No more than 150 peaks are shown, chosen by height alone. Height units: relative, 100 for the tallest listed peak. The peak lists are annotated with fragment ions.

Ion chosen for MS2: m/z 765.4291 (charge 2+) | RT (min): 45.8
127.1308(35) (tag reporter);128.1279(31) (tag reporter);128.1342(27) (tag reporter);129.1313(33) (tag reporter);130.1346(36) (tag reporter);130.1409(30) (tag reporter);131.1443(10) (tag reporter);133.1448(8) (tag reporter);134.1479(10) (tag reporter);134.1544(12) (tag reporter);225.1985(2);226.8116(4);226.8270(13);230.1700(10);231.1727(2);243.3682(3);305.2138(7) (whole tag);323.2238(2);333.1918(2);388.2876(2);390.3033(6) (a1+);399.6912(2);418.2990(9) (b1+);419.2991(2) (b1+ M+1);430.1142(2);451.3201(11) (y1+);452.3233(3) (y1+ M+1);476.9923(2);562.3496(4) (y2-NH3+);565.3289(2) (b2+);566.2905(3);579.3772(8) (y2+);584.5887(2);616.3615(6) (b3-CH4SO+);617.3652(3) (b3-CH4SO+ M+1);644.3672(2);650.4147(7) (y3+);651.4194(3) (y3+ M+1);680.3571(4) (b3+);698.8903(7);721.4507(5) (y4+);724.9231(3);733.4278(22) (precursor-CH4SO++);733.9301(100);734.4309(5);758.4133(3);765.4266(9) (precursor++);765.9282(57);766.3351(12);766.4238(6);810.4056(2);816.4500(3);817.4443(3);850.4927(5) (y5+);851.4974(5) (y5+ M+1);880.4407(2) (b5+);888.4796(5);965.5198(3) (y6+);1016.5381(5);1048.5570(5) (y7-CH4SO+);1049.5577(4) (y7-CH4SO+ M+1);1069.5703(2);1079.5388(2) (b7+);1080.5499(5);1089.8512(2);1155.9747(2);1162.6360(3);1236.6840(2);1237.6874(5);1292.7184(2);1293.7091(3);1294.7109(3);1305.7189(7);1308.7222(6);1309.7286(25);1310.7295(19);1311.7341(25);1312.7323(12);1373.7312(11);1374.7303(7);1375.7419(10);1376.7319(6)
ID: (+304.21)-LM(+15.99)DEAAQK(+304.21)
Probability: 99%
Could also be: none close
Elemental formula: C53[13C]14H114N12[15N]4O21S | Calculated mass: 1528.8416 Da | Share of listed intensity explained: 47% | Bond coverage: 7 of 7 | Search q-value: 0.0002

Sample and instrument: Enzyme used for proteolysis: trypsin. The experiment used Orbitrap Fusion Lumos as its mass spectrometer.